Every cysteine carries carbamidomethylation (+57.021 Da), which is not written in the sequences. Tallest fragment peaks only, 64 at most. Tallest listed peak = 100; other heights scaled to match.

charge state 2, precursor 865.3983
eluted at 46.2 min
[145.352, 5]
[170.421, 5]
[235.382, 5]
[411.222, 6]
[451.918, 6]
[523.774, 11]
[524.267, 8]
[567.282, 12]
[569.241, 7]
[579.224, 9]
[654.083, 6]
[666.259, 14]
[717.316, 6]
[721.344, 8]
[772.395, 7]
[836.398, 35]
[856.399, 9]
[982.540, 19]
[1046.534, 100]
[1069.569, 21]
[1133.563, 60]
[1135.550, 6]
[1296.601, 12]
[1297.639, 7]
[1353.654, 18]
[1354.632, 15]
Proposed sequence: GMTSGYSPIGAM[Oxidation]LASDR
Estimated probability: 90%
Mass error: +0.5 ppm; Matched intensity: 76%; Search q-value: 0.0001; Protein match: L-lysine--8-amino-7-oxononanoate transaminase (bioK1, A0A0D8FYE0); Species: Ferrimicrobium acidiphilum; Stretches of unproven order: G1-S4, G5-Y6, P8-I9, G10-R17
Peak annotations:
523.774 → y10^2
567.282 → y11^2
579.224 → b6-H2O
666.259 → b7-H2O
772.395 → y8-CH4SO
836.398 → y8
856.399 → p-H2O^2
982.540 → y10-CH4SO
1046.534 → y10
1069.569 → y11-CH4SO
1133.563 → y11
1353.654 → y13

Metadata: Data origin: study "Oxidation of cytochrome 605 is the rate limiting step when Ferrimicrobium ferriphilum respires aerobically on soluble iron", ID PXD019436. Sample species: Ferrimicrobium acidiphilum DSM 19497. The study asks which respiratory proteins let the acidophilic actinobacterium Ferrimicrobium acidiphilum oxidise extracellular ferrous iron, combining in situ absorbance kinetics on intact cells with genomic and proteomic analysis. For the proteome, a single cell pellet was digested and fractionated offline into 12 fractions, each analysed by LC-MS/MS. The protease used was trypsin. Instrument and fragmentation method: Orbitrap Fusion, HCD.